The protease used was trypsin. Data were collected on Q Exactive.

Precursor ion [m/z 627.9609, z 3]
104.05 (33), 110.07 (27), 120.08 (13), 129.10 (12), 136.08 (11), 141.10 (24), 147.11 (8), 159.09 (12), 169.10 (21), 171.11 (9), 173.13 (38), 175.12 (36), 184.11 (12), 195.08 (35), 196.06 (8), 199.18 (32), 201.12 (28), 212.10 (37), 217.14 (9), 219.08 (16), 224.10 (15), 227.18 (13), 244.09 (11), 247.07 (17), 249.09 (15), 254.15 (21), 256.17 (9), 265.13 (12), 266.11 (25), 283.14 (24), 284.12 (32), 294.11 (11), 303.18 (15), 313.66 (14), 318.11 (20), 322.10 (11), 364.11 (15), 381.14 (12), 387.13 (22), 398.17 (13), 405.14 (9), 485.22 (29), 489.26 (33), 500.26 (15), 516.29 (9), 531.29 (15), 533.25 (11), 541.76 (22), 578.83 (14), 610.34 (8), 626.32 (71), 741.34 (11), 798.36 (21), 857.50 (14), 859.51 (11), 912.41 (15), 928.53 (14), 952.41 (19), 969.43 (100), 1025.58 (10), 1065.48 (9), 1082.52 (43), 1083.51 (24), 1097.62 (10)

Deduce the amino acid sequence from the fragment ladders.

A precursor at m/z 627.9609 with charge 3+ means a neutral mass of 1880.861 Da.

Starting from water plus a proton (19.018), the y series reads from the C-terminus:
y1 175.12: +156.10 = R
y2 303.18: +128.06 = Q
y3 489.26: +186.08 = W
y4 626.32: +137.06 = H
y5 741.34: +115.02 = D
y6 798.36: +57.02 = G
y7 912.41: +114.05 = N
y8 969.43: +57.02 = G
y9 1082.52: +113.09 = L/I
The gap from the last y ion to the whole peptide (MH+) is 799.35, which corresponds to residues left unassigned

Here is the b series, read from the N-terminus and starting from a proton (1.007):
b2 212.10: +211.09 = perhaps N + P (order unknown)
b3 283.14: +71.04 = A
b4 398.17: +115.03 = D

The complement of y 1082.52 lies 402.19 from b 398.17: residues left unassigned

From these steps alone: <211.09>AD<402.19>LGNGDHWQR. Leu and Ile weigh the same, so both are written L.

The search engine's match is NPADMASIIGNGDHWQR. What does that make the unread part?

- NP: calculated 211.096, observed 211.09
- MASI: calculated 402.194, observed 402.19
Its calculated mass is 1880.859 Da, and the precursor gives 1880.861.

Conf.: high
Peak assignments: [(104.05, "imm. M"), (110.07, "imm. H"), (141.10, "int PA-CO"), (159.09, "imm. W"), (169.10, "int PA"), (171.11, "int IG"), (173.13, "int SI-CO"), (175.12, "y(1)"), (184.11, "a(2)"), (195.08, "b(2)-NH3"), (199.18, "int II-CO"), (201.12, "int SI"), (212.10, "b(2)"), (219.08, "int DM-CO"), (227.18, "int II"), (247.07, "int DM"), (265.13, "b(3)-H2O"), (266.11, "b(3)-NH3"), (283.14, "b(3)"), (284.12, "int PAD"), (303.18, "y(2)"), (313.66, "y(4)^2"), (318.11, "int ADM"), (381.14, "b(4)-NH3"), (398.17, "b(4)"), (405.14, "int DMAS"), (485.22, "y(8)^2"), (489.26, "y(3)"), (533.25, "y(9)-NH3^2"), (541.76, "y(9)^2"), (626.32, "y(4)"), (741.34, "y(5)"), (798.36, "y(6)"), (912.41, "y(7)"), (952.41, "y(8)-NH3"), (969.43, "y(8)"), (1065.48, "y(9)-NH3"), (1082.52, "y(9)")]